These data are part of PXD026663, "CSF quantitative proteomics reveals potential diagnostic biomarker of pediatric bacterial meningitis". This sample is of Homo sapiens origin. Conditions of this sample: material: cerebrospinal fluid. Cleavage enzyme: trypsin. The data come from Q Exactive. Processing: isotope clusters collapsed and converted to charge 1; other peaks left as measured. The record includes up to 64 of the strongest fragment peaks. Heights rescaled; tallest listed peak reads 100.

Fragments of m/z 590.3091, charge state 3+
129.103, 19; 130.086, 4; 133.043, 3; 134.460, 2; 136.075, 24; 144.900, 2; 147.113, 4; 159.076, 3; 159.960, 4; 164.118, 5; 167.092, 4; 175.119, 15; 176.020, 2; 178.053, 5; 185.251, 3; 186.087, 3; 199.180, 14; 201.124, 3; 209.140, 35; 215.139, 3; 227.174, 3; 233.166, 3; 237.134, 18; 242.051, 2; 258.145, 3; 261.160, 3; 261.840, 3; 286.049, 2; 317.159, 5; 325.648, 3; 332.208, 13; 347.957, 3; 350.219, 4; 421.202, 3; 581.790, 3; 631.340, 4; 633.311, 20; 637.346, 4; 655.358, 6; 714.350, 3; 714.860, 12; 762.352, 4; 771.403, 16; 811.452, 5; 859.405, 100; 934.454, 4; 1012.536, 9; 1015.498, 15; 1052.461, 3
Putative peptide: HVLFGTVGVPEH(+57.02)TYR, moderate, 75%
Identified fragments:
175.12 → y1
633.31 → y4
317.16 → y4^2
762.35 → y5
859.41 → y6
1015.50 → y8
237.13 → b2
350.22 → b3
655.36 → b6
811.45 → b8
421.20 → y6-18^2
332.21 → b3-18
637.35 → b6-18
209.14 → a2
159.08 → internal GT
201.12 → internal TV
233.17 → internal LF-28
258.15 → internal GTV
261.16 → internal LF
136.08 → imm. Y